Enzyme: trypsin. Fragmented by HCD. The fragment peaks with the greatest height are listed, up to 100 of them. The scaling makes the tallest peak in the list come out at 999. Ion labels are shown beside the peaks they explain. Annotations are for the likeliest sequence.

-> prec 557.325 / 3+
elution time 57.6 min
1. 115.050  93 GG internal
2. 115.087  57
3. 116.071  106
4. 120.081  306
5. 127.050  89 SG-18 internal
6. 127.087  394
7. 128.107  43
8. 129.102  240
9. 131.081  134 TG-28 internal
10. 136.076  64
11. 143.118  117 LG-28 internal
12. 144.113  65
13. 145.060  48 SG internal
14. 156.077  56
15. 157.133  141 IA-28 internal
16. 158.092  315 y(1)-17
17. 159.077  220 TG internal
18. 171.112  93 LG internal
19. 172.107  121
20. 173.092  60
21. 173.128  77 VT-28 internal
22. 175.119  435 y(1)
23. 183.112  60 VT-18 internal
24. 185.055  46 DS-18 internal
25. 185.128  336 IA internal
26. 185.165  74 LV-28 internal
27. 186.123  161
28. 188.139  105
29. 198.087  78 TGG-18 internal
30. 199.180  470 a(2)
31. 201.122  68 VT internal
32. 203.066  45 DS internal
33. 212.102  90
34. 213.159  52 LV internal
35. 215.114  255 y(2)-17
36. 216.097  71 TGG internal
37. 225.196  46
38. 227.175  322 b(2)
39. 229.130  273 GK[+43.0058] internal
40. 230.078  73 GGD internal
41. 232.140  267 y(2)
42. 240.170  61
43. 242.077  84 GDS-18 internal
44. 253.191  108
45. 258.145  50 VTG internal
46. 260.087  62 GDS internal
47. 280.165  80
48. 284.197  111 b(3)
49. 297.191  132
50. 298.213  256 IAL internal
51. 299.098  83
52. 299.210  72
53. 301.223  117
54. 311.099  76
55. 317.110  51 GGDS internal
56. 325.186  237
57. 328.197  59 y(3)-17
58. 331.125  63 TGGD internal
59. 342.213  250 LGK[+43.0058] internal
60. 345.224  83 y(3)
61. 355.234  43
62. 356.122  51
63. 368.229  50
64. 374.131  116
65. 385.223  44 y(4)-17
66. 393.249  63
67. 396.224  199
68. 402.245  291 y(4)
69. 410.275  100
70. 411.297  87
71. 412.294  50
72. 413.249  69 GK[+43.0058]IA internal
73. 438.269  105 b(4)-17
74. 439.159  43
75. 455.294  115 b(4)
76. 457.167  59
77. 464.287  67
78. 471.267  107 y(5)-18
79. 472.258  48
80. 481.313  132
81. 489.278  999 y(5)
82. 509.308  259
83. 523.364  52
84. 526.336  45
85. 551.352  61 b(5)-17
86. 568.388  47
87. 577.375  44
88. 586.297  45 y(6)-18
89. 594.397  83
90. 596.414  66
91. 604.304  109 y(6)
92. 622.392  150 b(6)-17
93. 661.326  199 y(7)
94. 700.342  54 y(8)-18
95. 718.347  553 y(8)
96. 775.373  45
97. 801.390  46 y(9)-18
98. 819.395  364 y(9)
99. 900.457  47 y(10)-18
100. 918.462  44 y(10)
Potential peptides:
1. LLGK[+43.0058]IALVTGGDSGIGR: tentative
2. LIGK[+43.0058]IALVTGGDSGIGR: tentative
Neutral mass: 1668.953 Da